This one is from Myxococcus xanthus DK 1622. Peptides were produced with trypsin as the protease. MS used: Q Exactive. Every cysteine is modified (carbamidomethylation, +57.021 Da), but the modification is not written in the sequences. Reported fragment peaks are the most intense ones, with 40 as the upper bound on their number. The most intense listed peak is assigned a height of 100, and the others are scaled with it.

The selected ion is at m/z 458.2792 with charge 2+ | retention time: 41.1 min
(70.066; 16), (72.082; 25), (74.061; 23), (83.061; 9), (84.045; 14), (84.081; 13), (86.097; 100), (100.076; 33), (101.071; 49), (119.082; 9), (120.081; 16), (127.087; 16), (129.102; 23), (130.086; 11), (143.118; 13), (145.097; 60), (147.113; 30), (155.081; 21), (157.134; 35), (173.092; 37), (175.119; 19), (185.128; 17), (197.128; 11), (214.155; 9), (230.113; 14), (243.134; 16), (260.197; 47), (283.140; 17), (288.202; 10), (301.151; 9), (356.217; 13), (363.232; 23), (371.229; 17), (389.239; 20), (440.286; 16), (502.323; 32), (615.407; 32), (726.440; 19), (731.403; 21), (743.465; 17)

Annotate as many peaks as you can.
147.113 y1
260.197 y2
389.239 y3
502.323 y4
615.407 y5
743.465 y6
173.092 b2
301.151 b3
129.102 y1-H2O
130.086 y1-NH3
371.229 y3-H2O
726.440 y6-NH3
363.232 y6-H2O²⁺
155.081 b2-H2O
283.140 b3-H2O
145.097 a2
230.113 internal-TQ
243.134 internal-IE
356.217 internal-IIE
74.061 T immonium
84.045 E-H2O immonium
84.081 K-NH3 immonium
86.097 L/I immonium
101.071 Q immonium

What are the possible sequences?
* ATQIIELK (high)

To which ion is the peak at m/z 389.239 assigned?
m/z 389.239 represents y3, namely the last 3 residues (ELK), charge 1+.

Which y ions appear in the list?
y1, y2, y3, y4, y5 and y6.

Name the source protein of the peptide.
Cell shape determination protein CcmA (MXAN_7475, Q1CVJ5), residues 96 to 103.